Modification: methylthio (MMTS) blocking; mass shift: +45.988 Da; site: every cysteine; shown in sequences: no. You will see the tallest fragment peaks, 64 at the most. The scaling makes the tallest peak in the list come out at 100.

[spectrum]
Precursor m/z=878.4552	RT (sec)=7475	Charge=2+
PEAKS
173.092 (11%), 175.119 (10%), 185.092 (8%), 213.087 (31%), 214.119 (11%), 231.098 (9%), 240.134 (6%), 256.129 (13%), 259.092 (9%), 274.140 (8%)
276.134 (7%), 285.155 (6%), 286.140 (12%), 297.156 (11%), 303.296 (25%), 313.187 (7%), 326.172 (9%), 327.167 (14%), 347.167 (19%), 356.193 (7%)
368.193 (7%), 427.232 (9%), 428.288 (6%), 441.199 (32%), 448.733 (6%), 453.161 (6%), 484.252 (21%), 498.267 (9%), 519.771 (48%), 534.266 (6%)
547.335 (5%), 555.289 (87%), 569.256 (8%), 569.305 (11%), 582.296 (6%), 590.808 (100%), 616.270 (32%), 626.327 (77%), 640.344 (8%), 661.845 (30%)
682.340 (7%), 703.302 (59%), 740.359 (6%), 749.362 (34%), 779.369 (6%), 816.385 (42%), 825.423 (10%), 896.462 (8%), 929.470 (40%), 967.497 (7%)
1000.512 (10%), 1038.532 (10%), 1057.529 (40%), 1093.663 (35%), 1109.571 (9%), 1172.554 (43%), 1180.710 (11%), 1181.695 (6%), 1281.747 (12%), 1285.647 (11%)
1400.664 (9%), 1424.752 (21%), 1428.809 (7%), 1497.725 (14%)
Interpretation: LAQQQANAAAAAAAAAATAT
Confidence in the match: 90%
Alternative assignments: none
Modifications: none
Theoretical neutral mass: 1754.8911 Da
Error: +2.7 ppm
Intensity explained: 7%
Bond coverage: 8 of 19
Organism: Mus musculus
Neutral mass: 1754.896 Da
Peptide ends: one end was not made by the enzyme
Interpreted peaks: {"b3": 313.19, "b5": 569.31, "b6": 640.34, "b8": 825.42, "b9": 896.46, "b10": 967.50, "b11": 1038.53, "b12": 1109.57, "y2-H2O": 173.09, "y3-H2O": 274.14}

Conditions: Sample: Mus musculus. Sample details: strain: TSGFP trophoblast stem cell line; material: trophoblast stem cells; genotype: Tbl1x-3xFlag overexpression; treatment: PD0325901; dose: 3 µM; extract: anti-FLAG co-immunoprecipitation of nuclear extract, on-bead digest; method: Q Exactive HF. Enzymatic digestion was performed using trypsin. The fragments were produced by HCD.